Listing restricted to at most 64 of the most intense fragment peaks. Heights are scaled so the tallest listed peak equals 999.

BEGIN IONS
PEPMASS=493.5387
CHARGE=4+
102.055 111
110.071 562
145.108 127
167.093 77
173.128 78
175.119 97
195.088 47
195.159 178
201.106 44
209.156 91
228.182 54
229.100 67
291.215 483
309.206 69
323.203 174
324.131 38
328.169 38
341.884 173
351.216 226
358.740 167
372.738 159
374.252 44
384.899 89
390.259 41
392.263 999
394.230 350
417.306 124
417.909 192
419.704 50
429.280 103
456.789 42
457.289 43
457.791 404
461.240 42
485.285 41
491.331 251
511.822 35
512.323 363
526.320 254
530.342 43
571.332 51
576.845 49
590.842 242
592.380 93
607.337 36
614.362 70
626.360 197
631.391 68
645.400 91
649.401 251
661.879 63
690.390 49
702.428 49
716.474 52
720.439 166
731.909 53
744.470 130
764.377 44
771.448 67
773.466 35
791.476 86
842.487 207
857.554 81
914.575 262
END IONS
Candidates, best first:
- [+144.1021]-K[+144.1021]PMVLGHEAAGTVTK[+144.1021] (99%)
PTMs: an iTRAQ 4-plex tag on the N-terminus, an iTRAQ 4-plex tag on K1 and an iTRAQ 4-plex tag on K15 | Mass error: -4.6 ppm | Intensity explained: 77% | Bond coverage: 13 of 14 | Source protein: Sorbitol dehydrogenase (Sord, Q64442) | Protein's organism: Mus musculus | Order taken from the database: P2-M3
Peak assignments:
- y2, 392.263
- imm H, 110.071
- y1, 291.215
- b6++, 457.791
- b8+++, 394.230
- b6, 914.575
- b7++, 526.320
- y5, 649.401
- y3, 491.331
- b8++, 590.842
- b7+++, 351.216
- b9++, 626.360
- b9+++, 417.909
- b3++, 323.203
- y6, 720.439
- b4++, 372.738
- b4, 744.470
- tag ion, 145.108
- b1, 417.306
- imm E, 102.055
- b5++, 429.280
- y4, 592.380
- b1++, 209.156
- b3, 645.400
- y7, 791.476
- b5, 857.554
- int. GH-CO, 167.093
- y5-H2O, 631.391
- int. PM, 229.100
- b10++, 661.879
- b12-H2O++, 731.909
- a4, 716.474
- b11++, 690.390
- y6-H2O, 702.428
- int. GH, 195.088
- y2-H2O, 374.252
- int. PM-CO, 201.106
- int. PMV, 328.169
- int. GHE, 324.131
- y7-H2O, 773.466

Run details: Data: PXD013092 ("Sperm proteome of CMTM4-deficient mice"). The sample derives from Mus musculus. Sample conditions: material: sperm; itraq mix: Cmtm4 knockout and wild type. Enzymatic digestion was performed using trypsin. Measurements were performed with Q Exactive as the instrument.